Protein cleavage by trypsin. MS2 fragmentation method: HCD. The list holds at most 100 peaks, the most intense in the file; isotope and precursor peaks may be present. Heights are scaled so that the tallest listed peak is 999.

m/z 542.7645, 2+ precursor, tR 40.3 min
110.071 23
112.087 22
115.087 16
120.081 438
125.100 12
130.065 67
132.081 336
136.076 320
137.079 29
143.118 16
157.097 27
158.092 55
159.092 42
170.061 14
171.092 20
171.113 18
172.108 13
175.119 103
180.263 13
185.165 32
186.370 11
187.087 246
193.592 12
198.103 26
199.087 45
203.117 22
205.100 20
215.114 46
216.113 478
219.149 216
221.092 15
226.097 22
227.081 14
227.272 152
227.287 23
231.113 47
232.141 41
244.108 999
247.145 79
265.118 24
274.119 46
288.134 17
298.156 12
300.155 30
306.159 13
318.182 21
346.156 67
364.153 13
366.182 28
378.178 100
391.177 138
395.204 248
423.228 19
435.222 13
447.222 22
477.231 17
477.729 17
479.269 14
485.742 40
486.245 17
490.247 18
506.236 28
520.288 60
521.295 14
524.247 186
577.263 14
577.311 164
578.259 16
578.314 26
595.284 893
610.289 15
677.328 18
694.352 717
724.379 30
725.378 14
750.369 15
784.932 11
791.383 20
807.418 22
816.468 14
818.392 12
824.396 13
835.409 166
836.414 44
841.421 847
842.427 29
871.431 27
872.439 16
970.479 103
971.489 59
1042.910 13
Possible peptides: {"GWFVAEYGR": 0.99}
Modifications: none
Molecular formula: C52H69N13O13
Calculated mass: 1083.5138 Da
Error: +0.6 ppm
Share of listed intensity explained: 72%
Bonds covered: 7 of 8
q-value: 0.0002
Neutral mass: 1083.514 Da
Specificity: one end was not made by the enzyme
Peak assignments:
244.108  b2
595.284  y5
841.421  y7
694.352  y6
216.113  a2
120.081  F immonium
136.076  Y immonium
395.204  y3
219.149  int(FV-CO)
524.247  y4
391.177  b3
175.119  y1
378.178  y3-NH3
247.145  int(FV)
158.092  y1-NH3
215.114  y2-NH3
159.092  W immonium
232.141  y2
300.155  int(VAE)
137.079  Y immonium M+1
842.427  y7 M+1
506.236  y4-H2O
447.222  int(FVAE)
226.097  b2-H2O
112.087  R-NH3 immonium
318.182  int(FVA)
490.247  b4
677.328  y6-NH3
171.113  int(VA)
143.118  int(VA-CO)
578.259  y5-NH3
221.092  int(YG)
824.396  y7-NH3
364.153  int(AEY)